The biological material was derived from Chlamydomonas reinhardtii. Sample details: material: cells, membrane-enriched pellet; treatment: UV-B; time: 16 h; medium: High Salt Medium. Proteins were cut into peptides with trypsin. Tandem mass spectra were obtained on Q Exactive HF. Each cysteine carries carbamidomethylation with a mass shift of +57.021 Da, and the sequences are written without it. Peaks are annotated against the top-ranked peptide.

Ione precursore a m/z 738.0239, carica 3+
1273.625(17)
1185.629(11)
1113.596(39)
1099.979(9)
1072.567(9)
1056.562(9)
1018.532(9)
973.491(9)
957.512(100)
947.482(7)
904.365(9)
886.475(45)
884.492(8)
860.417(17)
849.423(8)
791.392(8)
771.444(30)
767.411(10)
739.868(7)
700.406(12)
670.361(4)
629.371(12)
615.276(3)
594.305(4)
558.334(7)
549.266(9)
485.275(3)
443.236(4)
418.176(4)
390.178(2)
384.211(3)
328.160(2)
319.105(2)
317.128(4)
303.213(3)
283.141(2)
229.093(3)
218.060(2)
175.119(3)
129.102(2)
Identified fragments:
mz,ion
175.119,y1 +R
303.213,y2 +K
860.417,y7
973.491,y8 +L
1072.567,y9 +V
1185.629,y10 +I
Match: SMCNATPQHIVLPESEDKR (probable)
Formula: C91H150N28O32S2 | Explained intensity: 12% | Cleavages seen: 6 of 18 | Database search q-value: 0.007 | Precursor neutral mass: 2211.050 Da